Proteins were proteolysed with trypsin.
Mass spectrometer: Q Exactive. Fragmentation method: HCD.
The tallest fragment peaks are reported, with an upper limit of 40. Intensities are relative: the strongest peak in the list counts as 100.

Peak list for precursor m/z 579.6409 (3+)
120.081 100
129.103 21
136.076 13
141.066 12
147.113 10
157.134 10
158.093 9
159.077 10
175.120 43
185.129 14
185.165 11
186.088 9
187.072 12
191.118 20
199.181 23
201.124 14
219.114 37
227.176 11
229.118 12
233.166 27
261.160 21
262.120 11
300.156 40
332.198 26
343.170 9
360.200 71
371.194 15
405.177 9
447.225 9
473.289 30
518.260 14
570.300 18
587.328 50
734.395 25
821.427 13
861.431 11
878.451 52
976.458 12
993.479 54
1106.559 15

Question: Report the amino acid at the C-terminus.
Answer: Residue: arginine (R).

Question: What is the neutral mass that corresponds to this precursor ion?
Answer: The expression (m/z − 1.00728) × 3 evaluates to 1735.901 Da.

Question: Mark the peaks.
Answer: 120.081 imm F | 157.134 internal-IA-CO | 158.093 y1-NH3 | 159.077 a2 | 175.120 y1 | 185.129 internal-IA | 186.088 internal-GQ | 187.072 b2 | 191.118 internal-AF-CO | 199.181 internal-LI-CO | 201.124 internal-DI-CO | 219.114 internal-AF | 227.176 internal-LI | 229.118 internal-DI | 233.166 internal-FL-CO | 261.160 internal-FL | 262.120 internal-FN | 300.156 b3 | 332.198 internal-IAF | 343.170 y3-NH3 | 360.200 y3 | 371.194 b4 | 447.225 internal-DIAF | 473.289 y4 | 518.260 b5 | 570.300 y5-NH3 | 587.328 y5 | 734.395 y6 | 821.427 y7 | 861.431 y8-NH3 | 878.451 y8 | 976.458 y9-NH3 | 993.479 y9 | 1106.559 y10

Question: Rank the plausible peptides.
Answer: ADIAFLIDGSFNIGQR
Confidence in the match: confident, 99%
Not ruled out: nothing close

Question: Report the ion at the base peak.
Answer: The identity of the m/z 120.081 peak is imm F: the immonium ion of phenylalanine.

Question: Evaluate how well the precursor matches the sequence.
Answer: By calculation the m/z is 579.6371, which means an error of +6.6 ppm.

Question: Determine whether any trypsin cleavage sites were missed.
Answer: None present.

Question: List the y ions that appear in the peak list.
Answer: y1, y3, y4, y5, y6, y7, y8, y9 and y10.